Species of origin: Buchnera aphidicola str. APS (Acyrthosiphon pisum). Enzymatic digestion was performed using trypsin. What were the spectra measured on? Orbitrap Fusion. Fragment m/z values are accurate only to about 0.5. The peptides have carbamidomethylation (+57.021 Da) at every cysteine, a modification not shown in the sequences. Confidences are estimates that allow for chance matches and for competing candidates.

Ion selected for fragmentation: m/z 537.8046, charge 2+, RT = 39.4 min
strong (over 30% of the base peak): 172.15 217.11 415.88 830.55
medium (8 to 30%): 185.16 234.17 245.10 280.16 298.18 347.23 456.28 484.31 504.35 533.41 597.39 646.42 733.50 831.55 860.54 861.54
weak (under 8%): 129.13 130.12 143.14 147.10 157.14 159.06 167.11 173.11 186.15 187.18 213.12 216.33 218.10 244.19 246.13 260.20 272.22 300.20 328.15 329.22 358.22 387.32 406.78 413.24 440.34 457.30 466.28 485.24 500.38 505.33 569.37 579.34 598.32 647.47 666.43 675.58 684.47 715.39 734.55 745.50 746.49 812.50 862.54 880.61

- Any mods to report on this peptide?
  None to report.

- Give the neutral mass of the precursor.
  1073.595 Da, calculated as (m/z − 1.00728) × 2.

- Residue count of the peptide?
  The peptide has 9 residues.

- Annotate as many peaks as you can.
  a2+ 217.11 | y7++ 415.88 | y7+ 830.55 | y6+ 733.50 | y7+ 13C 831.55 | b2+ 245.10 | y5+ 646.42 | y4+ 533.41 | y3+ 347.23 | y2+ 234.17 | y1-H2O+ 129.13 | y1+ 147.10 | y6+ 13C 734.55 | immonium W 159.06 | y7-H2O+ 812.50 | y3-H2O+ 329.22 | y6-H2O+ 715.39 | y5+ 13C 647.47

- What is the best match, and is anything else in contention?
  MIPSLWISK
Conf.: very strong, 99%

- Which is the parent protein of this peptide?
  Flagellar basal-body rod protein FlgG (flgG, P57424), residues 1 to 9.

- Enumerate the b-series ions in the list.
  b2.